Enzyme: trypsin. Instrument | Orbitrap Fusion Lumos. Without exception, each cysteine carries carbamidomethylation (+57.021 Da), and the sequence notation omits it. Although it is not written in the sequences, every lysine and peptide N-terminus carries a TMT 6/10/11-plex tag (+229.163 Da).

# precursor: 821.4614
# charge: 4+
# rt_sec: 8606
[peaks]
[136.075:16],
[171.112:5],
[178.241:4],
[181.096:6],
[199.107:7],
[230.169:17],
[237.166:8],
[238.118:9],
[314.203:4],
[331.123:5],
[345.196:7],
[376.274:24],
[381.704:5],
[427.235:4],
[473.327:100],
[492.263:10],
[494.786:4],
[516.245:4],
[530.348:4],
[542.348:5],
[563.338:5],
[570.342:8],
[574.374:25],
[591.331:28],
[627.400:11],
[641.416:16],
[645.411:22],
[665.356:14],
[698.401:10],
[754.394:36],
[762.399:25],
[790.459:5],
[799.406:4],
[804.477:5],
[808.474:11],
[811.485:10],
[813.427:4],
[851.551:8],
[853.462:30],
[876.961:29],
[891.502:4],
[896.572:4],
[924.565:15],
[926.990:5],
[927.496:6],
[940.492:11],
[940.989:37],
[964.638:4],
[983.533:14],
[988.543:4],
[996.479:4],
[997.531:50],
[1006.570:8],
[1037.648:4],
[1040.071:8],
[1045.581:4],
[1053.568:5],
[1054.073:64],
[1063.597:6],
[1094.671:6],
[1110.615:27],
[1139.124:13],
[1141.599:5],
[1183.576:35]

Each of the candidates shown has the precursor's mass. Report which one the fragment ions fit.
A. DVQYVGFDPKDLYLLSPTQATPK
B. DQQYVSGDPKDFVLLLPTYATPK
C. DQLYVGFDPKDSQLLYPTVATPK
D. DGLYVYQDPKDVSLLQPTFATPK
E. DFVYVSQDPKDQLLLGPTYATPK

Best fit: E

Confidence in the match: very high
Explained peaks:
m/z 473.327: y2
m/z 1054.073: b14²⁺
m/z 997.531: b13²⁺
m/z 940.989: b12²⁺
m/z 754.394: b4
m/z 1183.576: b8
m/z 853.462: b5
m/z 876.961: b11²⁺
m/z 591.331: b3
m/z 1110.615: b15²⁺
m/z 574.374: y3
m/z 376.274: y1
m/z 645.411: y4
m/z 230.169: intact tag
m/z 136.075: Y immonium
m/z 924.565: internal-PKDQLL
m/z 1139.124: b16²⁺
m/z 808.474: y5
m/z 940.492: b6
m/z 627.400: y4-H2O
m/z 811.485: internal-PKDQL
m/z 698.401: internal-QDPK
m/z 492.263: b2
m/z 1006.570: y7
m/z 570.342: internal-DPK
m/z 237.166: y2²⁺
m/z 345.196: b1
m/z 199.107: internal-PT
m/z 181.096: internal-PT-H2O
m/z 1063.597: y8
m/z 790.459: y5-H2O
m/z 563.338: a3
m/z 331.123: internal-SQD
m/z 171.112: internal-LG
m/z 1045.581: y8-H2O
m/z 494.786: y7-H2O²⁺
m/z 314.203: y4-H2O²⁺
m/z 891.502: y6-H2O